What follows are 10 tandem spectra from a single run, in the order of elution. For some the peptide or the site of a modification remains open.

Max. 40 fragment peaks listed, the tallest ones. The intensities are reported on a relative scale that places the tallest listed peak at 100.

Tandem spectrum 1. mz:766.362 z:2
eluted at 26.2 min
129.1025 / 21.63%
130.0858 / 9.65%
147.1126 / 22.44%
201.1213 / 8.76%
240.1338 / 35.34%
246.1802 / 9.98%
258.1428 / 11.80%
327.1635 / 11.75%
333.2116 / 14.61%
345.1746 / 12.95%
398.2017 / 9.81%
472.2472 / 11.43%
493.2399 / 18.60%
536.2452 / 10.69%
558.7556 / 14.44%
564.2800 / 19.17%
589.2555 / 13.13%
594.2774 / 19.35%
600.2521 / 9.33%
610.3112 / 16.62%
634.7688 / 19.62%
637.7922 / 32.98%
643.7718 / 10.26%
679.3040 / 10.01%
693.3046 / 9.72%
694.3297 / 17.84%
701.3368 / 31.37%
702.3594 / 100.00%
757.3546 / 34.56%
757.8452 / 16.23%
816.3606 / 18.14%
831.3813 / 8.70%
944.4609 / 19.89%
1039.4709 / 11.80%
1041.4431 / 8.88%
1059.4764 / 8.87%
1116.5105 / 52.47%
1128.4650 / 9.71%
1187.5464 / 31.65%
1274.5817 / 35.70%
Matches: {"GSLSAGDKDHAC[Carbamidomethyl]SVK": 0.99}
Bond coverage: 13 of 14 | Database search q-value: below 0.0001 | Species: Mus musculus
Fragment assignments:
y1 147.1126
y2 246.1802
y3 333.2116
y4 493.2399
y5 564.2800
y6 701.3368
y7 816.3606
y8 944.4609
y9 1059.4764
y10 1116.5105
y10^2 558.7556
y11 1187.5464
y11^2 594.2774
y12 1274.5817
y12^2 637.7922
y13^2 694.3297
b3 258.1428
b4 345.1746
b9 831.3813
b11 1039.4709
b12^2 600.2521
b13^2 643.7718
b14^2 693.3046
y1-H2O 129.1025
y1-NH3 130.0858
b3-H2O 240.1338
b4-H2O 327.1635
b5-H2O 398.2017
b13-H2O^2 634.7688
precursor-H2O^2 757.3546
precursor-NH3^2 757.8452
int. SL 201.1213

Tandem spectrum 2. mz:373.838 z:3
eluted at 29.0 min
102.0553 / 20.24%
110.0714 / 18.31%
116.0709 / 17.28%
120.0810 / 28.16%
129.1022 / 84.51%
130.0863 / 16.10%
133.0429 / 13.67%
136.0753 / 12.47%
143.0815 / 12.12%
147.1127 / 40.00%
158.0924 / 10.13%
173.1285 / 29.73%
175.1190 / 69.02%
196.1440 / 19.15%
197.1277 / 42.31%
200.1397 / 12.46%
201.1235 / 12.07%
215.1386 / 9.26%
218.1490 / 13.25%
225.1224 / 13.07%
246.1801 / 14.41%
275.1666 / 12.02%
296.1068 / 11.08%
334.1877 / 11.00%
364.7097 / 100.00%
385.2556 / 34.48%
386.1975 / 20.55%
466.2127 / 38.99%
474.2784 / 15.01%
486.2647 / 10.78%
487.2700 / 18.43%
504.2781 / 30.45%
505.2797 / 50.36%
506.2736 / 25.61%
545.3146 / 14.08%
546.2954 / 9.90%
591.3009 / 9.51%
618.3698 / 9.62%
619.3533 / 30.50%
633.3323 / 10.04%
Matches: {"STC[Carbamidomethyl]YGGYRR": 0.90}
Bond coverage: 3 of 8 | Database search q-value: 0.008 | Species: Mus musculus
Fragment assignments:
y1 175.1190
y6^2 386.1975
y7^2 466.2127
y1-NH3 158.0924
y5-NH3 591.3009
immonium C(cam) 133.0429
immonium Y 136.0753

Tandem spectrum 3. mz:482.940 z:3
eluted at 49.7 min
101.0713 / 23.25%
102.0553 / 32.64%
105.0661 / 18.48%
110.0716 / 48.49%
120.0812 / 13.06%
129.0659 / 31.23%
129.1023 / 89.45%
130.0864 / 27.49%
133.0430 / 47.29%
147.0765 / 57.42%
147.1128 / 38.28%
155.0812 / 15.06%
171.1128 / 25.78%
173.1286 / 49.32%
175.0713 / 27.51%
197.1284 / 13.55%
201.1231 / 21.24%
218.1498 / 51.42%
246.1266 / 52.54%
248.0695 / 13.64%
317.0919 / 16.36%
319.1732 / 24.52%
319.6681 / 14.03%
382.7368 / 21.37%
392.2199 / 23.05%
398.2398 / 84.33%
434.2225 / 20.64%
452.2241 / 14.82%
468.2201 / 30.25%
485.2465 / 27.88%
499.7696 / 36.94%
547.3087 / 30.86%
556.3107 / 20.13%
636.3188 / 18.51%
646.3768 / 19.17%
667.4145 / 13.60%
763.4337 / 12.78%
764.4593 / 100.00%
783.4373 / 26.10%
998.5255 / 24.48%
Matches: {"GKANNPTPGLVPGPK": 0.90}
Bond coverage: 5 of 14 | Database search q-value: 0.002 | Species: Mus musculus
Fragment assignments:
y1 147.1128
y4 398.2398
y7 667.4145
y8 764.4593
y8^2 382.7368
b5 485.2465
y1-H2O 129.1023
y1-NH3 130.0864
b5-NH3 468.2201

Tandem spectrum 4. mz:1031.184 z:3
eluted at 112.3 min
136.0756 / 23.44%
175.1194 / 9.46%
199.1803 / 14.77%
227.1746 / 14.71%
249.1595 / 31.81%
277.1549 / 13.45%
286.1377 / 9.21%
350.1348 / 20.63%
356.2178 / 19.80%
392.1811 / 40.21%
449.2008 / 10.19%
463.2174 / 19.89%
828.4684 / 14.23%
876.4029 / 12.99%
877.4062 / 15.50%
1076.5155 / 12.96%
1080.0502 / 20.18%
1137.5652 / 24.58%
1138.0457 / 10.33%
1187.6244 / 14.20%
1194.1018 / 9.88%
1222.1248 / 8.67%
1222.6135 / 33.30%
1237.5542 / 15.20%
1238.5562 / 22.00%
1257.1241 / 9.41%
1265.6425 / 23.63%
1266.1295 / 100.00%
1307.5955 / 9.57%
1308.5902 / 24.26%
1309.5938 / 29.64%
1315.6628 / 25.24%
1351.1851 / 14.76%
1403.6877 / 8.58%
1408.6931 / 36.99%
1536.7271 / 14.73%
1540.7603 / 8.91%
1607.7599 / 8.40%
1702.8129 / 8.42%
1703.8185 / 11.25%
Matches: {"IYDAVSGIDTQIIYHKDESDNLLNQAR": 0.90}
Bond coverage: 8 of 26 | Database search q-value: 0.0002 | Species: Mus musculus
Fragment assignments:
y1 175.1194
y7 828.4684
y14 1702.8129
y21^2 1222.1248
y22^2 1265.6425
b2 277.1549
b3 392.1811
b4 463.2174
y22-NH3^2 1257.1241
a2 249.1595
int. DAV 286.1377
int. YDA 350.1348
int. YDAV 449.2008
immonium Y 136.0756
y14 iso1 1703.8185

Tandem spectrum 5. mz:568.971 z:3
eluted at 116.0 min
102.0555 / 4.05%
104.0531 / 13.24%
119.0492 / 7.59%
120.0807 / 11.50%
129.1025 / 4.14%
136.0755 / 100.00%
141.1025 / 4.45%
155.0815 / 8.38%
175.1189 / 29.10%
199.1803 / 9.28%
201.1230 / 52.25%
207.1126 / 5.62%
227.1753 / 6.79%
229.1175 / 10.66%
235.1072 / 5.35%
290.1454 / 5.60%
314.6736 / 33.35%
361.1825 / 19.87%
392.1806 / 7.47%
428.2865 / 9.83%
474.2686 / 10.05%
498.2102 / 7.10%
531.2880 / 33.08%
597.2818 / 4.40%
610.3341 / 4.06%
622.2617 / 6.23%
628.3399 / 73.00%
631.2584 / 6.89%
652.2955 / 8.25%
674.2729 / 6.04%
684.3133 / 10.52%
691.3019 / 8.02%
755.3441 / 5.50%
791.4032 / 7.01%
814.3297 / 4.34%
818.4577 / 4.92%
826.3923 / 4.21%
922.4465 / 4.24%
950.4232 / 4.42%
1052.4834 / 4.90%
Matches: {"LLIALEPEAASVYC[Carbamidomethyl]R": 0.99}
Bond coverage: 8 of 14 | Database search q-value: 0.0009 | Species: Mus musculus
Fragment assignments:
y1 175.1189
y3 498.2102
y4 597.2818
y5 684.3133
y6 755.3441
y7 826.3923
y9 1052.4834
b2 227.1753
a2 199.1803
immonium E 102.0555
immonium Y 136.0755

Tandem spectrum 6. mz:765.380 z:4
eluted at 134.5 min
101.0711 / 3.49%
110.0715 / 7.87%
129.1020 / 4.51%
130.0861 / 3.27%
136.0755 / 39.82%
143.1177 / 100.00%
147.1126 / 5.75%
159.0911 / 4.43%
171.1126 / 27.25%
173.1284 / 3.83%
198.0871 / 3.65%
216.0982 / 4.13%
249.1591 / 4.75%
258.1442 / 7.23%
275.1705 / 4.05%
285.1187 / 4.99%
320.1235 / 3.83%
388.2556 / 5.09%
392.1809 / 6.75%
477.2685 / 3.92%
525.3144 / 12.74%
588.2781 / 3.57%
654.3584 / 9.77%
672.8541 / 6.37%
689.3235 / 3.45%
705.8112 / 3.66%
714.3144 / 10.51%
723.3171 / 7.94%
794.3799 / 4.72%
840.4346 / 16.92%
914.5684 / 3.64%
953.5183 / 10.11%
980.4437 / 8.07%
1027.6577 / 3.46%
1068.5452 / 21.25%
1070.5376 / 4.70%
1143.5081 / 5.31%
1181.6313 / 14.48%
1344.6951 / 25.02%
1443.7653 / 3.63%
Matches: {"GLSSYLHTYQYSNTVYLDLWEHLQK": 0.99}
Bond coverage: 13 of 24 | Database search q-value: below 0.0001 | Species: Mus musculus
Fragment assignments:
y1 147.1126
y2 275.1705
y3 388.2556
y4 525.3144
y5 654.3584
y6 840.4346
y7 953.5183
y7^2 477.2685
y8 1068.5452
y9 1181.6313
y10 1344.6951
y10^2 672.8541
y11 1443.7653
b2 171.1126
b3 258.1442
y1-H2O 129.1020
y1-NH3 130.0861
a2 143.1177
int. NT-H2O 198.0871
int. NT 216.0982
int. YLD 392.1809
immonium Q 101.0711
immonium H 110.0715
immonium Y 136.0755
immonium W 159.0911

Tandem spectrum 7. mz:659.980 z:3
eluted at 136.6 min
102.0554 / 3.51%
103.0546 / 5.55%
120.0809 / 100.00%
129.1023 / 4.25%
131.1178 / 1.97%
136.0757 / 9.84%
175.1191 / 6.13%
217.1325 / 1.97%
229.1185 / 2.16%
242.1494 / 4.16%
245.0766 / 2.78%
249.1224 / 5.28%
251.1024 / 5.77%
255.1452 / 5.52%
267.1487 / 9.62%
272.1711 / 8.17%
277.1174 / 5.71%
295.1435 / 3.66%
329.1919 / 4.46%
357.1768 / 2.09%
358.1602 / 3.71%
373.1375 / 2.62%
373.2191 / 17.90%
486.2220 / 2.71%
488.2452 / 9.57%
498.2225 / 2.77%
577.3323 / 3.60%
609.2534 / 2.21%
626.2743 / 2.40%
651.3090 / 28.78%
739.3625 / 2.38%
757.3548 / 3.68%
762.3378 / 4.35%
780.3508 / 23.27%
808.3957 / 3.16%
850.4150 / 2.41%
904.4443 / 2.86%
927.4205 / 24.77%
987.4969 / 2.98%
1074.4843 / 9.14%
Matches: {"LQDELSAFFFEYDTPR": 0.99}
Bond coverage: 11 of 15 | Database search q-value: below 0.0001 | Species: Mus musculus
Fragment assignments:
y1 175.1191
y2 272.1711
y3 373.2191
y4 488.2452
y5 651.3090
y6 780.3508
y7 927.4205
y8 1074.4843
b2 242.1494
b3 357.1768
b4 486.2220
b8 904.4443
y2-NH3 255.1452
y6-H2O 762.3378
b7-H2O 739.3625
int. DE 245.0766
int. FE-CO 249.1224
int. FF-CO 267.1487
int. FE 277.1174
int. FF 295.1435
int. DEL 358.1602
int. QDE 373.1375
immonium E 102.0554
immonium F 120.0809
immonium Y 136.0757

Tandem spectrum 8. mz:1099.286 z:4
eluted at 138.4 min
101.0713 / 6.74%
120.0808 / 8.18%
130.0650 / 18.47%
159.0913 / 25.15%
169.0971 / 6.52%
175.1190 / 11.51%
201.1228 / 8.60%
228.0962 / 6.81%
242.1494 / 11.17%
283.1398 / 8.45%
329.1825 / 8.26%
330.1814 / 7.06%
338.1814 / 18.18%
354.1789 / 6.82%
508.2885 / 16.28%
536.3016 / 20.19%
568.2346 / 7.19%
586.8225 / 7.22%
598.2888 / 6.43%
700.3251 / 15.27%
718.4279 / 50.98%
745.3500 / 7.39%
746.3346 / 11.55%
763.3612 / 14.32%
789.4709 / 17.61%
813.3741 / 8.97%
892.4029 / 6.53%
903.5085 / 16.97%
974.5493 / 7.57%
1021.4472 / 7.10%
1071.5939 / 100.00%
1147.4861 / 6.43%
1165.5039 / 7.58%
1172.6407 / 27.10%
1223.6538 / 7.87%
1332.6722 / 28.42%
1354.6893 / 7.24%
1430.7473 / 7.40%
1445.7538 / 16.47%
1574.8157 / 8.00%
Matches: {"FSLSDNVEEGSWSASVLDQQDNVLSLQLC[Carbamidomethyl]TPANAPIGLYR": 0.90}
Bond coverage: 15 of 39 | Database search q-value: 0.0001 | Species: Mus musculus
Fragment assignments:
y1 175.1190
y2 338.1814
y4 508.2885
y6 718.4279
y7 789.4709
y8 903.5085
y9 974.5493
y10 1071.5939
y10^2 536.3016
y11 1172.6407
y11^2 586.8225
y12 1332.6722
y13 1445.7538
b7 763.3612
b8 892.4029
b9 1021.4472
b11 1165.5039
b3-H2O 330.1814
b7-H2O 745.3500
b7-NH3 746.3346
b11-H2O 1147.4861
int. PA 169.0971
int. SL 201.1228
int. LQ 242.1494
int. PAN 283.1398
int. SLQ 329.1825
int. PANA 354.1789
immonium Q 101.0713
immonium F 120.0808
immonium W 159.0913

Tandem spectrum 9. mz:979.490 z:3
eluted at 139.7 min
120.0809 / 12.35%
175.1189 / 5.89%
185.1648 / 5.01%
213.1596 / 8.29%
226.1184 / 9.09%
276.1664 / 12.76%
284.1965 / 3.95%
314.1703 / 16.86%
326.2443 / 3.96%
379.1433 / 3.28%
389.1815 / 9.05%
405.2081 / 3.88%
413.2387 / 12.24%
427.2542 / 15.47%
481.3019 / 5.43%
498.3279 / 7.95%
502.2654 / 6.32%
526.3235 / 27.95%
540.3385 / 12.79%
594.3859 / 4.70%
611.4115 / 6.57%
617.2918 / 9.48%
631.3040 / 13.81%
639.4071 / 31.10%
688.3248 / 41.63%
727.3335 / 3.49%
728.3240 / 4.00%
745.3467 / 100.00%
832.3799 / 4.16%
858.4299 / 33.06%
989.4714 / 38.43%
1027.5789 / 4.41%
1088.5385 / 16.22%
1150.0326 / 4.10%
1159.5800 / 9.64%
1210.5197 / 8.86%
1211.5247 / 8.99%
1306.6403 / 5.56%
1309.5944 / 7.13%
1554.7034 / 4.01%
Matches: {"VLAELLPQYLDQSC[Carbamidomethyl]FAVMLGGPEETR": 0.99}
Bond coverage: 17 of 25 | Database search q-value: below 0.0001 | Species: Mus musculus
Fragment assignments:
y1 175.1189
y2 276.1664
y3 405.2081
y5 631.3040
y6 688.3248
y7 745.3467
y8 858.4299
y9 989.4714
y10 1088.5385
y11 1159.5800
y12 1306.6403
b2 213.1596
b3 284.1965
b4 413.2387
b5 526.3235
b6 639.4071
b9 1027.5789
y7-H2O 727.3335
y7-NH3 728.3240
y15-H2O^2 832.3799
a2 185.1648
a5 498.3279
a6 611.4115
int. PQ 226.1184
int. LAE 314.1703
int. C[Carbamidomethyl]FA 379.1433
int. PQY 389.1815
int. LAEL 427.2542
int. LPQY 502.2654
int. PQYLD 617.2918
immonium F 120.0809

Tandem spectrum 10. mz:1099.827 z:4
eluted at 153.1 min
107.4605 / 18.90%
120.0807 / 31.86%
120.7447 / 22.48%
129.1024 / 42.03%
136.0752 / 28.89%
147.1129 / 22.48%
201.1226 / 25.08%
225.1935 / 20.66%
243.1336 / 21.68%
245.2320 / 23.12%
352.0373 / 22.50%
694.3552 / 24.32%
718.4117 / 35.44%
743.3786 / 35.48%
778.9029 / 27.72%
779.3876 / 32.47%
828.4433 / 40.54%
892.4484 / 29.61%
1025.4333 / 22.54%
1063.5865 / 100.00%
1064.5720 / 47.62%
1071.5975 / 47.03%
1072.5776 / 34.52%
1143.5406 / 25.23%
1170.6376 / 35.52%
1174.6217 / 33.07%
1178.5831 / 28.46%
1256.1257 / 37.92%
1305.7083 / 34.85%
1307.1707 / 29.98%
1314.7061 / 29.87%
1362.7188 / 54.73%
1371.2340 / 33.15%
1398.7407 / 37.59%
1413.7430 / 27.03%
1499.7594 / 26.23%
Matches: {"KLEDFAKPENVDVAVQC[Carbamidomethyl]LNELITNTLQHIPDVLTYLSR": 0.60}
Fragment assignments:
y9 1063.5865
y20^2 1170.6376
y22^2 1307.1707
y23^2 1371.2340
b13^2 743.3786
b14^2 778.9029
b15^2 828.4433
b16^2 892.4484
y23-NH3^2 1362.7188
immonium F 120.0807
immonium Y 136.0752

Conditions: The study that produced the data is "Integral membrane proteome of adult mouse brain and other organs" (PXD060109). Derived from Mus musculus. Recorded for this sample: genotype: wild type; material: bladder; extract: integral membrane fraction (carbonate-extracted); time: adult. The proteins underwent trypsin digestion.